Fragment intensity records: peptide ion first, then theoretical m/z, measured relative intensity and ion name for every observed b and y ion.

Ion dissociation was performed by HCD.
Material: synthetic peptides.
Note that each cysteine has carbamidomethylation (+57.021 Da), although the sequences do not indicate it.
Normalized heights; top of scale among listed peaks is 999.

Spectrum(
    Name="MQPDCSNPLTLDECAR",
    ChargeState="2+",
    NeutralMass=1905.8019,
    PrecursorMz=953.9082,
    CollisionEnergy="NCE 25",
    mz=np.array([260.106,406.187,535.229,650.256,763.340,824.359,833.292,864.388,888.388,1043.428,1074.525,1144.476,1188.568,1275.600,1647.710]),
    ab=np.array([130,20,20,70,60,999,30,80,20,20,170,10,30,30,70]),
    annotation=["b2","y3","y4","y5","y6","y14++","b7","y7","y15++","b9","y9","b10","y10","y11","y14"]
)

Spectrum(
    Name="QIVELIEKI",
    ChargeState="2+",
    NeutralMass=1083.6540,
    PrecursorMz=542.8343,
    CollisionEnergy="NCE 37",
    mz=np.array([132.102,242.150,260.197,341.218,389.239,470.261,477.287,502.324,583.345,615.408,744.450,843.519]),
    ab=np.array([184,237,999,53,500,66,131,289,53,329,237,276]),
    annotation=["y1","b2","y2","b3","y3","b4","b8++","y4","b5","y5","y6","y7"]
)

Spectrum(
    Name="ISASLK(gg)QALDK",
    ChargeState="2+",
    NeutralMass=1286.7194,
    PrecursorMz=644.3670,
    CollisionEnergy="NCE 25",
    mz=np.array([147.113,201.123,262.140,272.160,359.193,375.224,408.732,446.261,465.274,472.277,508.790,544.309,574.320,587.825,714.414,816.457,842.473,913.510,929.541,1016.573,1026.594,1087.611,1141.621,1174.643]),
    ab=np.array([190,240,280,40,140,170,20,160,40,70,300,819,290,999,220,579,100,140,260,579,250,360,150,270]),
    annotation=["y1","b2","y2","b3","b4","y3","y6++","y4","y7++","b5","y8++","y9++","y5","y10++","b6","y6","b7","b8","y7","y8","b9","y9","b10","y10"]
)

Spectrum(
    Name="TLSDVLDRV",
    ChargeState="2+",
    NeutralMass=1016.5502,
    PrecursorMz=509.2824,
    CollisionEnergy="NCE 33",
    mz=np.array([215.139,274.187,302.171,389.214,417.198,502.298,601.367,716.394,803.426,916.510]),
    ab=np.array([200,110,20,50,20,200,250,150,999,30]),
    annotation=["b2","y2","b3","y3","b4","y4","y5","y6","y7","y8"]
)